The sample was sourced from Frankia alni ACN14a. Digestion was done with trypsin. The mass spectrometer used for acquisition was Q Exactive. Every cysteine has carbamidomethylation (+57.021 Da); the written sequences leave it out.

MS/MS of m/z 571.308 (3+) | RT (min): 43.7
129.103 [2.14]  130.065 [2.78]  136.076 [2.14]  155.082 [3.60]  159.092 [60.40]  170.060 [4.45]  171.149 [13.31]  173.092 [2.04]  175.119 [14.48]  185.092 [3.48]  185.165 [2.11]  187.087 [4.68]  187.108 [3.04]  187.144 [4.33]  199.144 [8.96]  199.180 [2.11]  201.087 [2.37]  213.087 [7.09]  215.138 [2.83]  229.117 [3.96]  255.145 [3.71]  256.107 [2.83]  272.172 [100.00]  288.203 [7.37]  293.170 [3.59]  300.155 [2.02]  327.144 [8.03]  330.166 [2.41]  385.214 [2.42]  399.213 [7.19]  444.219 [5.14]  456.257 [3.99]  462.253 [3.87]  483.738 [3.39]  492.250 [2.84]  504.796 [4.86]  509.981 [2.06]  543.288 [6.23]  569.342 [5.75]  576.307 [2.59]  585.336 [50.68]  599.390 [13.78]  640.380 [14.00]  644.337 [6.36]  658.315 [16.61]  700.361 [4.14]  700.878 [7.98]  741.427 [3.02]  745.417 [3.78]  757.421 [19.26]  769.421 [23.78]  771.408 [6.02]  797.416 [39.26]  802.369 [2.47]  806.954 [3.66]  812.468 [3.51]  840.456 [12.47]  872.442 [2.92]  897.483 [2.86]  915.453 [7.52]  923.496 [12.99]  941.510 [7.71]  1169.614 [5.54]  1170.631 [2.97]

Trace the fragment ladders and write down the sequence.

Charge 3+ and m/z 571.308 put the neutral mass of the precursor at 1710.902 Da.

The y-ion series, read from the C-terminus, with a start of 19.018 (water plus a proton):
y1 175.119: +156.101 = R
y2 272.172: +97.053 = P
y4 444.219: +172.047 = a gap that fits D + G (order open)
y5 543.288: +99.069 = V
y6 658.315: +115.027 = D
y7 771.408: +113.093 = L/I
y8 872.442: +101.034 = T
The whole peptide (MH+) lies 839.47 above the last y ion, matching a stretch of undetermined residues

Series: b; read from: N-terminus; start: a proton (1.007):
b? 456.257: +455.250 = a stretch of undetermined residues
b? 569.342: +113.085 = L/I
b? 640.380: +71.038 = A
b? 769.421: +129.041 = E
b? 840.456: +71.035 = A
b? 941.510: +101.054 = T
b? 1169.614: +228.104 = a gap that fits D + L/I, or E + V, or M + P, or N + N (order open)

These singly charged ions give only part of the sequence: {455.250}LAEATLDV{172.047}PR. Read L as L or I.

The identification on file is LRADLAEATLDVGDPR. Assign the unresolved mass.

455.250 = LRAD (calculated 455.249)
172.047 = GD (calculated 172.048)
Whole peptide: calculated 1710.890 Da, measured 1710.902.

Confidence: 90%
Peak labels:
int(AT-18): 155.082
int(AT): 173.092
y1: 175.119
int(DP-28): 185.092
int(TL-28): 187.144
int(AE): 201.087
int(DP): 213.087
int(TL): 215.138
int(DL): 229.117
y2-17: 255.145
y2: 272.172
int(ADL): 300.155
int(TLD): 330.166
b7^2: 385.214
y4: 444.219
b4: 456.257
b9-18^2: 462.253
y5: 543.288
b5: 569.342
b11-18^2: 576.307
b6: 640.380
y6: 658.315
a7: 741.427
b7: 769.421
y7: 771.408
a8: 812.468
b8: 840.456
y8: 872.442
b9-18: 923.496
b9: 941.510
b11: 1169.614